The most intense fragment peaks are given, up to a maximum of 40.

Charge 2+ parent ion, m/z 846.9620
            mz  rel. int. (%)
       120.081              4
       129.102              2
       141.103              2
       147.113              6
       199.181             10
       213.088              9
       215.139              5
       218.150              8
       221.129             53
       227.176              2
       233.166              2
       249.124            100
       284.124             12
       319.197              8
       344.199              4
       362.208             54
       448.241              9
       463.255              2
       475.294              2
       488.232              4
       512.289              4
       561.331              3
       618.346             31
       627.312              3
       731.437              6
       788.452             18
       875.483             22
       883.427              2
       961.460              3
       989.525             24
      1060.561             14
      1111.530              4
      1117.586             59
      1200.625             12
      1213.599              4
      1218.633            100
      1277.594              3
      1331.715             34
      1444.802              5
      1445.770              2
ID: TFLITGANSGIGLETAK
Confidence in the match: very high, 99%
Lower-ranked matches: -
Chemical formula: C75H125N19O25 | Share of listed intensity explained: 91% | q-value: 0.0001 | From protein: Retinol dehydrogenase 14-like (LOC113494533, A0A7E5VK97) | Position in protein: 43-59 | Neutral mass: 1691.909 Da | Order not fixed by the main ion series: T1-F2, G12-L13
Interpreted peaks: y1 +K 147.113, y2 +A 218.150, y3 +T 319.197, y4 +E 448.241, y6 +GL 618.346, y7 +I 731.437, y8 +G 788.452, y9 +S 875.483, y10 +N 989.525, y11 +A 1060.561, y12 +G 1117.586, y13 +T 1218.633, y14 +I 1331.715, y15 +L 1444.802, b2 +TF 249.124, b3 +L 362.208, b4 +I 475.294, y1-H2O 129.102, y13-H2O 1200.625, b3-H2O 344.199, a2 221.129, internal LI-CO 199.181, internal IT 215.139, internal LI 227.176, immonium F 120.081

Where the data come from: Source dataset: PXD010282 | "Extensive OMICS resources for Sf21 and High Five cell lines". Species in the dataset: Spodoptera frugiperda and Trichoplusia ni. Sample details: strain: High Five; material: cells; extract: tryptic peptides, high pH reversed-phase prefractionated; method: MaxQuant Andromeda peak list, HCD FTMS. The proteins underwent trypsin digestion. Note that fragments of known charge are reported as if singly charged.